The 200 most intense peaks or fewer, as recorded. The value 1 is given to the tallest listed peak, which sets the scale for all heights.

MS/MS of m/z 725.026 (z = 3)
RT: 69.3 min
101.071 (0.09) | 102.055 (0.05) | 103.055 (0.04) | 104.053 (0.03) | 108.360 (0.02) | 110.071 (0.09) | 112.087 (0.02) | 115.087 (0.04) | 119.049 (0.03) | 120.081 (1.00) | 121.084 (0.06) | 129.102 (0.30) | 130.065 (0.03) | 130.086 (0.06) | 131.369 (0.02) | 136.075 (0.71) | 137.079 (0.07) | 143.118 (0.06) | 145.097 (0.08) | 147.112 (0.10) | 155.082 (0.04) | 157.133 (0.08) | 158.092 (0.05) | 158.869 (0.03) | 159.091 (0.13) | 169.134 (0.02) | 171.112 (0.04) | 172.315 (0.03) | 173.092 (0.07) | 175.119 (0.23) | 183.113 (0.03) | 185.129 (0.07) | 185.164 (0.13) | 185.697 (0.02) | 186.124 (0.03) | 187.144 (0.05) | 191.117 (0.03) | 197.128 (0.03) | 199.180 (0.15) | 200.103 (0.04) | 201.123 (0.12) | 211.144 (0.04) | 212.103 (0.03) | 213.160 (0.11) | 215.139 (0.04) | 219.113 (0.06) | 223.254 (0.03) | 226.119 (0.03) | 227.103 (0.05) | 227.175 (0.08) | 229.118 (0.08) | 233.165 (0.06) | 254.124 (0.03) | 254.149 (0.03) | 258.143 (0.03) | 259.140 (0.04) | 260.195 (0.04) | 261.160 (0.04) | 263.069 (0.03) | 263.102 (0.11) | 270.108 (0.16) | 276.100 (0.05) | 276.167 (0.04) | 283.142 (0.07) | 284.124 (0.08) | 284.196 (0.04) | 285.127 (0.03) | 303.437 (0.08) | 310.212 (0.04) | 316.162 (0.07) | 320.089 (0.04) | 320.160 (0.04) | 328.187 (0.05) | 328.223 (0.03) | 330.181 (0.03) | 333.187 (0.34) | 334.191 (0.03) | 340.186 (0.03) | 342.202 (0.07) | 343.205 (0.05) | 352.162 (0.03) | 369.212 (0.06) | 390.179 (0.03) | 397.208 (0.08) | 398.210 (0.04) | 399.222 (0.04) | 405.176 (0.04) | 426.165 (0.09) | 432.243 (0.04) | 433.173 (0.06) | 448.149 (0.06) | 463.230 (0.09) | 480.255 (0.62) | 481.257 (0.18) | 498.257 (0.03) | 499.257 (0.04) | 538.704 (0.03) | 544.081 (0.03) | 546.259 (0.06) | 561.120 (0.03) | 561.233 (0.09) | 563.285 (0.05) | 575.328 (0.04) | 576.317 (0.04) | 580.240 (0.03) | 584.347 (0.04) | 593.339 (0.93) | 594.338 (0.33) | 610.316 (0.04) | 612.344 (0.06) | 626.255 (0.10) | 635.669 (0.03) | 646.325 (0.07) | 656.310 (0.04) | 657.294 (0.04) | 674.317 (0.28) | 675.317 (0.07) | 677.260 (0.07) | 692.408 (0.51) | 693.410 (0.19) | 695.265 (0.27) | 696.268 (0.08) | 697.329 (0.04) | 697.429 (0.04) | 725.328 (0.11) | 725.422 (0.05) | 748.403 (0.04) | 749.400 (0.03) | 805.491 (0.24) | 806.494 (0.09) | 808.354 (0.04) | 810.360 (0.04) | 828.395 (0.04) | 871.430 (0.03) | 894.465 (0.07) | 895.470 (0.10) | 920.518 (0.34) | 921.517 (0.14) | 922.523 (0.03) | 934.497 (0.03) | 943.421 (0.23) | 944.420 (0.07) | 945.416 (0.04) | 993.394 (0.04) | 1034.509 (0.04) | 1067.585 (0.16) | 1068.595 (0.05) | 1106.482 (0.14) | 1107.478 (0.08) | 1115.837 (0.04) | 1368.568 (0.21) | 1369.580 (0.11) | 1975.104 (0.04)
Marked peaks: imm F = 120.081, y(5) = 593.339, imm Y = 136.075, y(4) = 480.255, y(6) = 692.408, y(8) = 920.518, y(3) = 333.187, y(5) 13C = 594.338, b(6) = 674.317, int(PGDYFD) = 695.265, y(7) = 805.491, y(1) = 175.119, b(9) = 943.421, b(12) = 1368.568, y(6) 13C = 693.410, y(4) 13C = 481.257, int(PGD) = 270.108, y(9) = 1067.585, a(2) = 199.180, b(10) = 1106.482, y(8) 13C = 921.517, int(LV-CO) = 185.164, int(DL-CO) = 201.123, int(FD) = 263.102, int(LV) = 213.160, b(12) 13C = 1369.580, y(4)-NH3 = 463.230, int(DYF) = 426.165, imm Q = 101.071, y(7) 13C = 806.494, int(PGDYFD) 13C = 696.268, b(2) = 227.175, int(DL) = 229.118, b(10) 13C = 1107.478, a(6) = 646.325, b(6) 13C = 675.317, b(9) 13C = 944.420, y(3)-NH3 = 316.162, int(QPG) = 283.142, imm Y 13C = 137.079, imm F 13C = 121.084, int(LGDM(ox)) = 433.173, b(5) = 546.259, int(GDM(ox)Q) = 448.149, int(LG-CO) = 143.118, int(LF-CO) = 233.165, y(1)-NH3 = 158.092, int(DLV) = 328.187, int(M(ox)Q) = 276.100, y(9) 13C = 1068.595, b(6)-NH3 = 657.294, y(5)-H2O = 575.328, b(4) = 399.222, int(LG) = 171.112, int(LF) = 261.160, b(6)-H2O = 656.310, b(6)-CH4SO = 610.316, y(5)-NH3 = 576.317, y(2)-NH3 = 259.140, int(PG) = 155.082, y(2) = 276.167, b(9) 13C2 = 945.416, b(3) = 284.196, b(8) = 828.395, int(GDM(ox)) = 320.089, y(8) 13C2 = 922.523, int(PGDYF) = 580.240, y(3) 13C = 334.191, int(DM(ox)) = 263.069, imm M = 104.053, int(QP) = 226.119, imm R-NH3 = 112.087
ID: ILGDM(ox)QPGDYFDLVLFGTR
Certainty: 99%
PTMs: oxidation on M5; Monoisotopic mass: 2172.0561 Da; Bonds covered: 16 of 18; Protein's organism: Homo sapiens; Measured neutral mass: 2172.056 Da

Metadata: Species listed for the study: Homo sapiens and Mycobacterium tuberculosis H37Rv. Sample conditions: material: exhaled breath condensate; extract: total protein, trypsin digest. For digestion, trypsin was used. Spectra were acquired on Q Exactive HF-X.